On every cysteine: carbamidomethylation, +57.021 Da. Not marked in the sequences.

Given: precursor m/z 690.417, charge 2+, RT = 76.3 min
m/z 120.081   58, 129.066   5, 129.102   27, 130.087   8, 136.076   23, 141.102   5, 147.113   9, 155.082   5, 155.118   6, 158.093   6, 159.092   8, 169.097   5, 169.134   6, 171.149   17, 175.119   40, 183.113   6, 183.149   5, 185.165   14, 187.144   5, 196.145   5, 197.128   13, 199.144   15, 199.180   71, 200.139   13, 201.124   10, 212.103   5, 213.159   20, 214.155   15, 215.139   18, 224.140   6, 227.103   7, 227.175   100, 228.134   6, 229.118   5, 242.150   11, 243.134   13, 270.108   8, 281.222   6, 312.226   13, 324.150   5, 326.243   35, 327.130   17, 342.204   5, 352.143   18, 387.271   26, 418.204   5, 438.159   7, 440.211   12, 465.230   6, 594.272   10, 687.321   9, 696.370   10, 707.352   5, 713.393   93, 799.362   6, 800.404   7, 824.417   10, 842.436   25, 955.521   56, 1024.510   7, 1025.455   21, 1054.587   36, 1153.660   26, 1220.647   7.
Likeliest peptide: ILVVLEPNDIVR (0.99)
Modifications: none
Molecular formula: C63H110N16O18
Monoisotopic mass: 1378.8184 Da
Share of listed intensity explained: 65%
Protein: DNA gyrase subunit B (gyrB, O87545)
Protein positions: 59-70
Measured neutral mass: 1378.819 Da
Peak identities: 158.093 -> y1-NH3 | 171.149 -> internal-VV-CO | 175.119 -> y1 | 185.165 -> internal-LV-CO | 199.144 -> internal-VV | 199.180 -> a2 | 201.124 -> internal-DI-CO | 212.103 -> internal-PN | 213.159 -> internal-LV | 215.139 -> internal-LE-CO | 227.103 -> internal-EP | 227.175 -> b2 | 229.118 -> internal-DI | 243.134 -> internal-LE | 312.226 -> internal-LVV | 326.243 -> b3 | 327.130 -> internal-PND | 342.204 -> internal-VLE | 387.271 -> y3 | 440.211 -> internal-PNDI | 696.370 -> y6-NH3 | 713.393 -> y6 | 824.417 -> y7-H2O | 842.436 -> y7 | 955.521 -> y8 | 1054.587 -> y9 | 1153.660 -> y10

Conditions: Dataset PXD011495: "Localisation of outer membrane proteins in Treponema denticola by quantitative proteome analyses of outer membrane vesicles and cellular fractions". The sample material stems from Treponema denticola ATCC 35405. The sample: strain: ATCC 35405. Proteins were proteolysed with trypsin. Instrument for these spectra: Q Exactive.